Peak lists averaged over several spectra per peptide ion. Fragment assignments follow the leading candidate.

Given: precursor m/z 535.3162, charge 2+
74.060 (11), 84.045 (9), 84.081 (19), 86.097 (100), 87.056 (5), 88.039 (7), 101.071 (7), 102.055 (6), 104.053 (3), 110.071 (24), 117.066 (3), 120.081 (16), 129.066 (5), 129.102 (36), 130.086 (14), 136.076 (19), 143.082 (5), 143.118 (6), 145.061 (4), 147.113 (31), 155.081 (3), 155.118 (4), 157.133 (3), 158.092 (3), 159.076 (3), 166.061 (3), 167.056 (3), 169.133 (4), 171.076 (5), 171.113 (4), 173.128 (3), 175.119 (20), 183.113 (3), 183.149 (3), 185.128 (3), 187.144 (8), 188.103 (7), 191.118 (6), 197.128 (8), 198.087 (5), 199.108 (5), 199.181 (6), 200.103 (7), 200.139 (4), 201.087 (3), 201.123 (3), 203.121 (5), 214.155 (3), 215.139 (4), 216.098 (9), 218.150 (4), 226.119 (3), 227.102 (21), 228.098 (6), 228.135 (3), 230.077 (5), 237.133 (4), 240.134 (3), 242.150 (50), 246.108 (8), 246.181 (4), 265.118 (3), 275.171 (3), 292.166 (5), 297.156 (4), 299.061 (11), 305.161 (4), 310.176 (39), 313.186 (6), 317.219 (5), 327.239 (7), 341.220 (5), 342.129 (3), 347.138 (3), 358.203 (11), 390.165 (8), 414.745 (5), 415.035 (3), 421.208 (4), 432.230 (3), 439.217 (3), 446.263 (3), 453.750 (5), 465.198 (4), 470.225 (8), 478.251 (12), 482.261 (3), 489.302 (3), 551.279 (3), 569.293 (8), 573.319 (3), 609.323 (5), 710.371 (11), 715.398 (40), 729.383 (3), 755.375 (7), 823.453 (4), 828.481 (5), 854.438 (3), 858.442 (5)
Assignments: 147.113 y1, 246.181 y2, 489.302 y4, 715.398 y6, 358.203 y6²⁺, 828.481 y7, 414.745 y7²⁺, 129.066 b2, 242.150 b3, 129.102 y1-H2O, 130.086 y1-NH3, 453.750 b9-NH3²⁺, 101.071 a2, 214.155 a3, 342.129 int PED, 470.225 int PEDK, 569.293 int PEDKV, 84.045 E-H2O immonium, 84.081 K-NH3 immonium, 86.097 L/I immonium, 88.039 D immonium, 102.055 E immonium
Best candidate: AGLLPEDKVK
ID confidence: 0.99
Modifications: none
Elemental formula: C48H84N12O15
Monoisotopic mass: 1068.6179 Da
Cleavages seen: 6 of 9

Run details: The material is from Escherichia coli. The fragmentation method was HCD.